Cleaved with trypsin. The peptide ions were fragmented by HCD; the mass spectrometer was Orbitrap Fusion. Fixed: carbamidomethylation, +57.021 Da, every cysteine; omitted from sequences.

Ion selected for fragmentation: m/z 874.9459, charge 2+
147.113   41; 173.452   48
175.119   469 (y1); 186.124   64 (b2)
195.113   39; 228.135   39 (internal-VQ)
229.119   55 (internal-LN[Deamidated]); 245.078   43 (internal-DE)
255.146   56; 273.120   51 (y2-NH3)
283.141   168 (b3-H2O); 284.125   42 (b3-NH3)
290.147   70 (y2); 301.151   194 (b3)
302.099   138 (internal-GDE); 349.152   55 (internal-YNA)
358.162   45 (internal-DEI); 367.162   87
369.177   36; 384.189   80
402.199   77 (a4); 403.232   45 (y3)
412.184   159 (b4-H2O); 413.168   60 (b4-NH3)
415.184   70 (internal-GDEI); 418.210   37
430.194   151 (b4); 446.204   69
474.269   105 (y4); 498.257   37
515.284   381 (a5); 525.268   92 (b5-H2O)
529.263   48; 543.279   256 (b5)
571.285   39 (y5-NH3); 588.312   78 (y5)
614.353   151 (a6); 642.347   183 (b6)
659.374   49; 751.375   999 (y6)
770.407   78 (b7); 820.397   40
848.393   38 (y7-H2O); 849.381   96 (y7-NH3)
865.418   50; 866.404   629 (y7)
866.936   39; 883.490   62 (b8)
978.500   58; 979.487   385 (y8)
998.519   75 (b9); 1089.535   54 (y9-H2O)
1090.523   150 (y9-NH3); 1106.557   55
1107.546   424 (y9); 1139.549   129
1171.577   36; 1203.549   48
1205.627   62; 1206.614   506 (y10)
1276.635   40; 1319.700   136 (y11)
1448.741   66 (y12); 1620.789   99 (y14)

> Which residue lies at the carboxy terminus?
Arginine (R)

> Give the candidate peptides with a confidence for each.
{"KGDEIVQLN[Deamidated]YNAIDR": "high"}

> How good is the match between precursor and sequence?
The calculated value is m/z 874.9443, and the resulting error is +1.8 ppm.

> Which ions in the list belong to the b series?
b2, b3, b4, b5, b6, b7, b8 and b9.